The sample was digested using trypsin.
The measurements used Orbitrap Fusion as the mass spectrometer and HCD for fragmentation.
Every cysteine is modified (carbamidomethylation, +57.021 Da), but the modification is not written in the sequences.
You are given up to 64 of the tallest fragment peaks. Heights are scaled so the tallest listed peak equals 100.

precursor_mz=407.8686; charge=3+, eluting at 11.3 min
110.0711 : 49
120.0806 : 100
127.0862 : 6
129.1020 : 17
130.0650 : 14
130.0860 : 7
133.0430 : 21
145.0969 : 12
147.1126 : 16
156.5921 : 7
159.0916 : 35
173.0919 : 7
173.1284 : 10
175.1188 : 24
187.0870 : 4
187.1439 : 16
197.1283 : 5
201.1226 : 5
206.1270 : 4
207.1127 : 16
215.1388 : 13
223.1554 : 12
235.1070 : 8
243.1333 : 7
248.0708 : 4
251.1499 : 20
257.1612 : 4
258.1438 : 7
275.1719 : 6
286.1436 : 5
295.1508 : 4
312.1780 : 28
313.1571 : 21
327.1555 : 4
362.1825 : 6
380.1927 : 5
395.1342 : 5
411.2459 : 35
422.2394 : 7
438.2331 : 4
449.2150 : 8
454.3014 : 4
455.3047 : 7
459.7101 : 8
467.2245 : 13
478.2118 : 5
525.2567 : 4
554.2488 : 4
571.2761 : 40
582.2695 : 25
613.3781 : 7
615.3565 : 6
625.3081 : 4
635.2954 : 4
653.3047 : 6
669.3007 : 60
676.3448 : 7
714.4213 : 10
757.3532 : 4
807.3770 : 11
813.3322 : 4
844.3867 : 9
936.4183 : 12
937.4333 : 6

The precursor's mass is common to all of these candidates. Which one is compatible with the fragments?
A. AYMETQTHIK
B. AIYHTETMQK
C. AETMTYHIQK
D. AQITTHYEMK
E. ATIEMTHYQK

Choice E (ATIEMTHYQK). Matched b and y ions: 2 for A, 3 for B, 2 for C, 1 for D and 8 for E.

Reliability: 99%
Peak assignments:
147.1126,y1
275.1719,y2
438.2331,y3
676.3448,y5
807.3770,y6
936.4183,y7
525.2567,y8++
173.0919,b2
129.1020,y1-H2O
130.0860,y1-NH3
257.1612,y2-H2O
258.1438,y2-NH3
459.7101,y7-H2O++
145.0969,a2
110.0711,Imm-H
Probably co-isolated: HLESWCVHR [z=3] - y1 175.1188, b2 251.1499, y2 312.1780, b3 380.1927, y3 411.2459, b4 467.2245, y4 571.2761, b5 653.3047, y5 757.3532, b6 813.3322, y6 844.3867